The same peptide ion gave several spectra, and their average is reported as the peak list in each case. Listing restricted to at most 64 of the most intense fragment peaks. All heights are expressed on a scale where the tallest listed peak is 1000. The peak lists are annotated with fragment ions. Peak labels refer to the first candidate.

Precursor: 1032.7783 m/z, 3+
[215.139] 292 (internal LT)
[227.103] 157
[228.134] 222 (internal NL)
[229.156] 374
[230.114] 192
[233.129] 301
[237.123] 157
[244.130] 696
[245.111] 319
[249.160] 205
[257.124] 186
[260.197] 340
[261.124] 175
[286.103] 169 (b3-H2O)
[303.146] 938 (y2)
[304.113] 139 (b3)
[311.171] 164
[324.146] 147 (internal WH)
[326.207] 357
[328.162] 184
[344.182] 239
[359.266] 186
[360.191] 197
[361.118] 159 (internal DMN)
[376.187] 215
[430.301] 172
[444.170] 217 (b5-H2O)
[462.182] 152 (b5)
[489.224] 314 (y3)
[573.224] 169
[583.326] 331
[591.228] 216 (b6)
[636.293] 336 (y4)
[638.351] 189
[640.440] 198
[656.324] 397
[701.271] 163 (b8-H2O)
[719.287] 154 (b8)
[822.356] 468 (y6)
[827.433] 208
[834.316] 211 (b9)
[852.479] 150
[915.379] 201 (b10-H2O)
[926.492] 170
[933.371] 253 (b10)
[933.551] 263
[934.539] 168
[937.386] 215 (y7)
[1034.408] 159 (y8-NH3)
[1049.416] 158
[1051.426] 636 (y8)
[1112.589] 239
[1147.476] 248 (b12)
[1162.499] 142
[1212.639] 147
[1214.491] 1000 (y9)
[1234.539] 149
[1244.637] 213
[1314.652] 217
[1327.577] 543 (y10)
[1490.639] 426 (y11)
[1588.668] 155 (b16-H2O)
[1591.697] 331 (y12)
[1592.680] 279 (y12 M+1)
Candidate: STDSAEGADVVDMNLTYLYNDGEFWHF, confident
Intensity explained: 51%
Bonds covered: 17 of 26
Protein's organism: Escherichia coli

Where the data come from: The origin of the sample is Escherichia coli. MS2 fragmentation method: HCD.